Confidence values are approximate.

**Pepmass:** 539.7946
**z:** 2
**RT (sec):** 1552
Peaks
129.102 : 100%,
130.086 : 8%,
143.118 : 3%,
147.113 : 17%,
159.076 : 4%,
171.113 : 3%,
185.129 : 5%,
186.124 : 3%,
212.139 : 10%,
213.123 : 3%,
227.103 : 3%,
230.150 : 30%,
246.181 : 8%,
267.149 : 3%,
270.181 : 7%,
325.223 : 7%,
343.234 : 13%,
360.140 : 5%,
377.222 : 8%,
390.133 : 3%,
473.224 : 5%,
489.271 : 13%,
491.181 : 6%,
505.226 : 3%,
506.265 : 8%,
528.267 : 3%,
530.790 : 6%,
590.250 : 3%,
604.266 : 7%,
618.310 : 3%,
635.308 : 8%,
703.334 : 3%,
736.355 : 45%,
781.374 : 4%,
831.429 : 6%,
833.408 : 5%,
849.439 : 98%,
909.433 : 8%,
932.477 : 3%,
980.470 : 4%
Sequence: TKLTEEMVK
Chance of being right: 99%
Not ruled out: nothing close
Modifications: none; Precursor error: +0.6 ppm; Cleavages seen: 8 of 8; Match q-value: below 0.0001; Species: Sulfurospirillum multivorans
Assignments: 129.102 -> y1-18; 130.086 -> y1-17; 147.113 -> y1; 212.139 -> b2-18; 213.123 -> b2-17; 230.150 -> b2; 246.181 -> y2; 325.223 -> b3-18; 343.234 -> b3; 360.140 -> TEE internal; 377.222 -> y3; 390.133 -> EEM internal; 473.224 -> LTEE internal; 489.271 -> y8^2; 491.181 -> TEEM internal; 506.265 -> y4; 530.790 -> p-18^2; 635.308 -> y5; 736.355 -> y6; 831.429 -> y7-18; 833.408 -> b7; 849.439 -> y7; 932.477 -> b8

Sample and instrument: Species listed for the study: Sulfurospirillum multivorans and Sulfurospirillum cavolei NBRC 109482. Recorded for this sample: material: cells; extract: crude extract, short SDS gel cleanup. Peptides were produced with trypsin as the protease. MS2 spectra: HCD, acquired on Orbitrap Fusion.